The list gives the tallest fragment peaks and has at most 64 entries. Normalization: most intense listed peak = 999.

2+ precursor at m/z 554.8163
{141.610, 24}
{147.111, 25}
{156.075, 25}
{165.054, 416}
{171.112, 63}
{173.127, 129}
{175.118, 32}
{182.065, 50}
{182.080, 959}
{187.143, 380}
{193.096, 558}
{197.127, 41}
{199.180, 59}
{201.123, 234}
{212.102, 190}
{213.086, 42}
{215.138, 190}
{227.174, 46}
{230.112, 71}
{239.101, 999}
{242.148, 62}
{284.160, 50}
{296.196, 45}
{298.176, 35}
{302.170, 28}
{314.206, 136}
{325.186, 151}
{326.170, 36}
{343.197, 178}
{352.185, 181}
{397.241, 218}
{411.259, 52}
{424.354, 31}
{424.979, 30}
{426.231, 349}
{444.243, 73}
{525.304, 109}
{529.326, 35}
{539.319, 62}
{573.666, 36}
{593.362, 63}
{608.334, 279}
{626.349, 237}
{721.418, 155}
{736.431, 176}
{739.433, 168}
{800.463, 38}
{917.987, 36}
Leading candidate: TLQTISLLGY (0.99)
Calculated monoisotopic mass: 1107.6176 Da | Precursor error: +0.4 ppm | Matched intensity: 67% | Protein: SWI/SNF-related matrix-associated actin-dependent regulator of chromatin subfamily A member 5 (SMARCA5, O60264) | Specificity: one end was not made by the enzyme
Fragment matches: 171.112: internal-LG, 173.127: internal-IS-CO, 182.080: y1, 187.143: a2, 197.127: b2-H2O, 199.180: internal-LL-CO, 201.123: internal-IS, 212.102: internal-QT-H2O, 215.138: b2, 227.174: internal-LL, 230.112: internal-QT, 239.101: y2, 242.148: internal-LQ, 284.160: internal-TIS-H2O, 296.196: internal-ISL-H2O, 302.170: internal-TIS, 314.206: internal-ISL, 325.186: b3-H2O, 326.170: b3-NH3, 343.197: b3, 352.185: y3, 426.231: b4-H2O, 444.243: b4, 539.319: b5-H2O, 626.349: b6-H2O, 739.433: b7-H2O

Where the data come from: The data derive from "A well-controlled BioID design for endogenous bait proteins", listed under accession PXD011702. Sample origin: Homo sapiens. Recorded for this sample: strain: HCT116; material: cells; treatment: doxorubicin and biotin; dose: doxorubicin 1 µM; biotin 50 µM; time: 24 h; medium: McCoy's 5A with dialyzed FBS; extract: streptavidin enrichment of biotinylated proteins. For digestion, trypsin was used. The measurements were made on Q Exactive. Multiply charged fragments may be listed at their singly charged m/z, since the data were charge-deconvoluted.